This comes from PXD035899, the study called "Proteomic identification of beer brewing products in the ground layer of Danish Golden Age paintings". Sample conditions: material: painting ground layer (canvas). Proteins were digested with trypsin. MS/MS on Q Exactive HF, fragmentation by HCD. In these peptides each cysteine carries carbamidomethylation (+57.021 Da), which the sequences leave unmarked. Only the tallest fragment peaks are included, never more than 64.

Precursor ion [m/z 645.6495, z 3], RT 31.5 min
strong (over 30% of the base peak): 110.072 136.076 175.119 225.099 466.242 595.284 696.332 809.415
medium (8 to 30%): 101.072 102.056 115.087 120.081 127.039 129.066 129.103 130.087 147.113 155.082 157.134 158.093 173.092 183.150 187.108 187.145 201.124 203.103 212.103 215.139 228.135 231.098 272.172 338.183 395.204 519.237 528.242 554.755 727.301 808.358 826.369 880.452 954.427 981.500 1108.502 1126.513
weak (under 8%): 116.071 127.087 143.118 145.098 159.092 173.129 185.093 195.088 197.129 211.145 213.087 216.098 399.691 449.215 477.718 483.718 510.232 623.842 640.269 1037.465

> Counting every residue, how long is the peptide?
19 residues.

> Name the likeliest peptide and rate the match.
AGSDTAHSVQTAITEAGYR
Estimated confidence: 99%

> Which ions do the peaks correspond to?
101.07 is a(2)+ | 102.06 is E immonium | 110.07 is H immonium | 129.07 is b(2)+ | 136.08 is Y immonium | 145.10 is int TA-CO | 155.08 is int TA-H2O | 158.09 is y(1)-NH3+ | 173.09 is int TA | 175.12 is y(1)+ | 187.11 is int SV | 187.15 is int IT-CO | 197.13 is int IT-H2O | 203.10 is int TE-CO | 213.09 is int TE-H2O | 215.14 is int IT | 216.10 is b(3)+ | 225.10 is int HS | 228.14 is int VQ | 231.10 is int TE | 338.18 is y(2)+ | 395.20 is y(3)+ | 449.22 is y(4)-NH3+ | 466.24 is y(4)+ | 477.72 is b(10)++ | 519.24 is b(11)-H2O++ | 528.24 is b(11)++ | 554.76 is b(12)-H2O++ | 595.28 is y(5)+ | 640.27 is b(7)+ | 696.33 is y(6)+ | 727.30 is b(8)+ | 808.36 is b(9)-H2O+ | 809.42 is y(7)+ | 826.37 is b(9)+ | 880.45 is y(8)+ | 954.43 is b(10)+ | 981.50 is y(9)+ | 1037.47 is b(11)-H2O+ | 1108.50 is b(12)-H2O+ | 1126.51 is b(12)+

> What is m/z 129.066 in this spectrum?
At m/z 129.066: b(2)+, corresponding to the first 2 residues (AG), charge 1+.

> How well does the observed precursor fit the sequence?
By calculation the m/z is 645.6449, which means an error of +7.1 ppm.